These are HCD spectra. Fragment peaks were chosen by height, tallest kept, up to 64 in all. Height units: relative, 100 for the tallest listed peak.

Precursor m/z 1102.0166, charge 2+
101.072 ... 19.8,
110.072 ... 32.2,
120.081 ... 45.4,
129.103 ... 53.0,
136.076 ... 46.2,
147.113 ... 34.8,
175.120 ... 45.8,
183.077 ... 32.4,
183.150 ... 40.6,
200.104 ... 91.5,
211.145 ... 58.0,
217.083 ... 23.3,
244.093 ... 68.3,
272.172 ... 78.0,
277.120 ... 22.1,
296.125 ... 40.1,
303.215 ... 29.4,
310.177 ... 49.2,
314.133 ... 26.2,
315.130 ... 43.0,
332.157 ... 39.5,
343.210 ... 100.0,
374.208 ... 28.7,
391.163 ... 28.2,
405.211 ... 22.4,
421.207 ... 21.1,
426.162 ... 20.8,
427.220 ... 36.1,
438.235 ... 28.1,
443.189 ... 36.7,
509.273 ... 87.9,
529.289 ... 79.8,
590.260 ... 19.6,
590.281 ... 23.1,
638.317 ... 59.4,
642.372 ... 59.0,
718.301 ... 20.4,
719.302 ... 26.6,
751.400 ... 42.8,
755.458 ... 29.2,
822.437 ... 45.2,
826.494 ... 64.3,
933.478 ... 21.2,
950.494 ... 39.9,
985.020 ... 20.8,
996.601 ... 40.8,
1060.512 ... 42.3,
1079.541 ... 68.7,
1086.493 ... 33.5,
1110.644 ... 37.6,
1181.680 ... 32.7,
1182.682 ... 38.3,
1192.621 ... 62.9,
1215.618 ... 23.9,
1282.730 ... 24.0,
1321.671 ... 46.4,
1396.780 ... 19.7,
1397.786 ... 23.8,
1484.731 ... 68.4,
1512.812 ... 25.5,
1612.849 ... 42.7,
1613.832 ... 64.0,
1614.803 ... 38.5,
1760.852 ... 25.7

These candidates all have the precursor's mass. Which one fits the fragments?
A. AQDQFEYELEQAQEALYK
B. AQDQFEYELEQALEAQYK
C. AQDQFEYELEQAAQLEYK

B.

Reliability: high, 99%
Fragment matches: 101.07 (Imm-Q), 120.08 (Imm-F), 129.10 (y1-H2O), 136.08 (Imm-Y), 147.11 (y1), 183.08 (b2-NH3), 200.10 (b2), 244.09 (internal QD), 277.12 (internal FE), 310.18 (y2), 315.13 (b3), 391.16 (internal DQF), 421.21 (y3-NH3), 426.16 (b4-NH3), 438.24 (y3), 443.19 (b4), 509.27 (y4), 590.26 (b5), 638.32 (y5), 719.30 (b6), 751.40 (y6), 822.44 (y7), 933.48 (y8-NH3), 950.49 (y8), 1079.54 (y9), 1192.62 (y10), 1321.67 (y11), 1484.73 (y12), 1760.85 (y14)